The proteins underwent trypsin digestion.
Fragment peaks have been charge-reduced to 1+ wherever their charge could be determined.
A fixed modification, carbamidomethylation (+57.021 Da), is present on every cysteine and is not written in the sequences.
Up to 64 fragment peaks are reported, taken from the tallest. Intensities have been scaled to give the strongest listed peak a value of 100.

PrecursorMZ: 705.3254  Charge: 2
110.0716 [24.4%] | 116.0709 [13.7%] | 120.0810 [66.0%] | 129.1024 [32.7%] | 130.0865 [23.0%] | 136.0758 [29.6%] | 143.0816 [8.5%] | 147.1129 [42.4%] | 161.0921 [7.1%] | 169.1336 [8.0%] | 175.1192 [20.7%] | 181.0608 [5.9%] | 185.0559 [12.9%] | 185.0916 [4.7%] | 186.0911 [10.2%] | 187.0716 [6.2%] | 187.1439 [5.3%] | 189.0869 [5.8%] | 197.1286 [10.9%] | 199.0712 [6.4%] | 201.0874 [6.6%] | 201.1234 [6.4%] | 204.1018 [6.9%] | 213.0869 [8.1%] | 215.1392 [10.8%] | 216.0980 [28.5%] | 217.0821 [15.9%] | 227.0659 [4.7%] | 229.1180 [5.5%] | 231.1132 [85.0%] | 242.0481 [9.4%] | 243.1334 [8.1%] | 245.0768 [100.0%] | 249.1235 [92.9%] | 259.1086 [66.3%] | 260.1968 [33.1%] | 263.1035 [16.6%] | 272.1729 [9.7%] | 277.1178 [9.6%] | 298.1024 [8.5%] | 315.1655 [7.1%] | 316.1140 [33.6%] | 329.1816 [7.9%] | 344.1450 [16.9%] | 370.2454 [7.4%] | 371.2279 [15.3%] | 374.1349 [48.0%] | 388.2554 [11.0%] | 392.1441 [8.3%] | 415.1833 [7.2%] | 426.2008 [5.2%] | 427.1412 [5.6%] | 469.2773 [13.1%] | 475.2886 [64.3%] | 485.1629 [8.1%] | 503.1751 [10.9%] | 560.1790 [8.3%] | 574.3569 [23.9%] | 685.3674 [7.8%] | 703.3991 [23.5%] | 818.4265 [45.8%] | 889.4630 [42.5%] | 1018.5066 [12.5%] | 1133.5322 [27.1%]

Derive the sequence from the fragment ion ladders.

The 2+ precursor at m/z 705.3254 corresponds to a neutral mass of 1408.636 Da.

For the y series, read from the C-terminus and start from water plus a proton (19.018):
y1 147.1129: +128.0951 = K
y2 260.1968: +113.0839 = L/I
y3 388.2554: +128.0586 = Q
y4 475.2886: +87.0332 = S
y5 574.3569: +99.0683 = V
y6 703.3991: +129.0422 = E
y7 818.4265: +115.0274 = D
y8 889.4630: +71.0365 = A
y9 1018.5066: +129.0436 = E
y10 1133.5322: +115.0256 = D
Between the last y ion and the whole peptide (MH+): 276.11 = a gap that fits E + F (order open)

b series (read from the N-terminus; start 1.007, a proton):
b2 277.1178: +276.1105 = a gap that fits E + F (order open)
b3 392.1441: +115.0263 = D

Reading, N- to C-terminus: [276.1105 Da]DEADEVSQLK (unresolved stretches are given as masses). I and L are not distinguished.

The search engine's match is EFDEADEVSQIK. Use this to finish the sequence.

- EF: calculated 276.111, observed 276.1105
The whole peptide comes to 1408.636 Da, against 1408.636 measured.

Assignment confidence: 0.99
Fragment annotation: internal DE = 245.0768; a2 = 249.1235; b2-H2O = 259.1086; immonium F = 120.0810; y4 = 475.2886; b3-H2O = 374.1349; y7 = 818.4265; y8 = 889.4630; y1 = 147.1129; internal DEA = 316.1140; y2 = 260.1968; y1-H2O = 129.1024; internal SQ = 216.0980; y10 = 1133.5322; y5 = 574.3569; y6 = 703.3991; y1-NH3 = 130.0865; internal DEV = 344.1450; internal FD = 263.1035; internal DE-CO = 217.0821; y3-NH3 = 371.2279; y9 = 1018.5066; y3 = 388.2554; b4-H2O = 503.1751; b2 = 277.1178; internal DEA-H2O = 298.1024; b3 = 392.1441; internal SQI = 329.1816; y3-H2O = 370.2454; internal ADEV = 415.1833; internal VSQ = 315.1655; internal EA = 201.0874; internal EV-CO = 201.1234; internal AD = 187.0716; internal EV = 229.1180; internal DE-H2O = 227.0659